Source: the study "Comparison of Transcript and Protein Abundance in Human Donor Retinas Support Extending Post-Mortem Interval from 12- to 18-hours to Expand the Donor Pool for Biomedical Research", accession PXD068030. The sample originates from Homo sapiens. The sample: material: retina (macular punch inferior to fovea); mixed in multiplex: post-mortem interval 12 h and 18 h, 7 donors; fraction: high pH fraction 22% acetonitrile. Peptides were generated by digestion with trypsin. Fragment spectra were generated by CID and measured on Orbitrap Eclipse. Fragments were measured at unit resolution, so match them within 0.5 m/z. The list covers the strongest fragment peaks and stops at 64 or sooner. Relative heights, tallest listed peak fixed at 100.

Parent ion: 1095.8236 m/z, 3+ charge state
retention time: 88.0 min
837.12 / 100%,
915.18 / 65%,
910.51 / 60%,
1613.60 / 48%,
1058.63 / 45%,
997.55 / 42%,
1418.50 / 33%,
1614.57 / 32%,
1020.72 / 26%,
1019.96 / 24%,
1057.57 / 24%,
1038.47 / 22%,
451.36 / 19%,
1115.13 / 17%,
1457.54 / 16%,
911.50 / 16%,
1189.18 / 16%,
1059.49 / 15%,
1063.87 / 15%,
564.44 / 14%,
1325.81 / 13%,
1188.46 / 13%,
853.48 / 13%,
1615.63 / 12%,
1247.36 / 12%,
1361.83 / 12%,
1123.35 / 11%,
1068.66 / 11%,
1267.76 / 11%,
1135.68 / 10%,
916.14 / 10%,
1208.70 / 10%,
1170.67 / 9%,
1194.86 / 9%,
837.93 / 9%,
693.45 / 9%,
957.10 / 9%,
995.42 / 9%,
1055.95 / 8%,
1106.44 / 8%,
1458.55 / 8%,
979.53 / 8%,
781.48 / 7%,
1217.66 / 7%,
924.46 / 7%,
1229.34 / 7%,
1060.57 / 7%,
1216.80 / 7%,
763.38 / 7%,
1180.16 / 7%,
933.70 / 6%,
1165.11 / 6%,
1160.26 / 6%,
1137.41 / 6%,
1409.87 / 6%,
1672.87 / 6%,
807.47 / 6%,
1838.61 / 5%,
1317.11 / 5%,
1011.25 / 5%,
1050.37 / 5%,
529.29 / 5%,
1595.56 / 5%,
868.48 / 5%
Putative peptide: (ac)-MEDSMDM(ox)DM(ox)SPLRPQNYLFGC(cam)ELK(tmtpro) (80%); alternatively (ac)-MEDSM(ox)DMDM(ox)SPLRPQNYLFGC(cam)ELK(tmtpro) (10%)
These differ only in where the modification sits.
From protein: Nucleophosmin (NPM1, P06748) | Residues: 1-24 | Protein's organism: Homo sapiens | Observed mass: 3284.449 Da
Fragment matches (first sequence): 451.36 y1 | 529.29 y6++ | 564.44 y2 | 693.45 y3 | 807.47 b13++ | 837.12 y11++ | 853.48 y4 | 910.51 y5 | 911.50 y5 isotope | 915.18 y12++ | 957.10 y21+++ | 995.42 y22+++ or b8-H2O | 1011.25 y14-H2O++ | 1019.96 y14++ | 1038.47 y23+++ | 1057.57 y6 | 1058.63 b17++ | 1063.87 y15++ | 1106.44 b18-NH3++ or b18-H2O++ | 1115.13 b18++ | 1137.41 y16++ | 1160.26 b9 | 1170.67 y7 | 1188.46 b19++ | 1194.86 y17++ | 1229.34 b10-H2O | 1247.36 b10 | 1325.81 y19++ | 1361.83 b22++ | 1418.50 b23++ | 1457.54 b12 | 1458.55 b12 isotope | 1595.56 b13-H2O | 1613.60 b13 | 1614.57 b13 isotope | 1672.87 y11 | 1838.61 b15